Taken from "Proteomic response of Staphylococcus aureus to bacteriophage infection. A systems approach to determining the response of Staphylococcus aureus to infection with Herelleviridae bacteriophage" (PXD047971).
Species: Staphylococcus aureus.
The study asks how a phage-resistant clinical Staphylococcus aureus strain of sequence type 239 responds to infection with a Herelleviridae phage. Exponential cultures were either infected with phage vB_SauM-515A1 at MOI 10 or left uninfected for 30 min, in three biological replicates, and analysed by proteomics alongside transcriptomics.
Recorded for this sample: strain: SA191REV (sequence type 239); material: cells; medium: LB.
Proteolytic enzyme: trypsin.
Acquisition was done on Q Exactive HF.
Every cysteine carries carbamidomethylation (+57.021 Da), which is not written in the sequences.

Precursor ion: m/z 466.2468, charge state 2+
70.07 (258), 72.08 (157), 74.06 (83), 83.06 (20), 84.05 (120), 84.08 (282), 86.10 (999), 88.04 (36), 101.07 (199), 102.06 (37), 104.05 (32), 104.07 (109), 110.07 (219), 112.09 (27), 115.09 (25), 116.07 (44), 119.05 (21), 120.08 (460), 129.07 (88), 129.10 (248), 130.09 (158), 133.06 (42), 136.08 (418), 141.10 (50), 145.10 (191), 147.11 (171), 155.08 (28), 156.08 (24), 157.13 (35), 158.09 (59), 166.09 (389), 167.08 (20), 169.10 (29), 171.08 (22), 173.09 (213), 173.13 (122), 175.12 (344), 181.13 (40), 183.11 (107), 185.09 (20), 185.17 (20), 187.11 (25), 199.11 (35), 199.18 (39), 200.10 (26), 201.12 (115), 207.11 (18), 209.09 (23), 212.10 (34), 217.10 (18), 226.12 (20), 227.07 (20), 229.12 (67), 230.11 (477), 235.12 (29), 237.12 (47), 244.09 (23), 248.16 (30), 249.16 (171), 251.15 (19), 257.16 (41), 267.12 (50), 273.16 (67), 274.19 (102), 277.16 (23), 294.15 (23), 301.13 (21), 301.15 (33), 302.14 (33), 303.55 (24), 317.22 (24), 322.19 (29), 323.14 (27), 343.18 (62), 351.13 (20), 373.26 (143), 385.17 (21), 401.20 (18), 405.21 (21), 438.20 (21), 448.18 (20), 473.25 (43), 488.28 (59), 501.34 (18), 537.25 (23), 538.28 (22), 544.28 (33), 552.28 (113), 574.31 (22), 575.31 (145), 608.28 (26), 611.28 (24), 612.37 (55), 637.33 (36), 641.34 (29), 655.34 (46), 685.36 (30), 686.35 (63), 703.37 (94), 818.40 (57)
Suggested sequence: LDQSDVVR
Estimated confidence: 99%
PTMs: none
Precursor mass error: +2.1 ppm
Bond coverage: 7 of 7
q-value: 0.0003
Protein: PhoH-like protein (ybeZ, W8UXD9)
Protein positions: 293-300
Taxon: Staphylococcus aureus
Precursor neutral mass: 930.479 Da
Peak identities: {"86.10": "imm. L/I", "175.12": "y1", "101.07": "imm. Q", "72.08": "imm. V", "575.31": "y5", "373.26": "y3", "84.05": "imm. Q-NH3", "201.12": "a2", "274.19": "y2", "703.37": "y6", "229.12": "b2", "686.35": "y6-NH3", "343.18": "y6-H2O^2+", "488.28": "y4", "158.09": "y1-NH3", "818.40": "y7", "257.16": "y2-NH3", "88.04": "imm. D", "302.14": "internal-SDV", "685.36": "y6-H2O", "112.09": "imm. R-NH3", "401.20": "internal-SDVV"}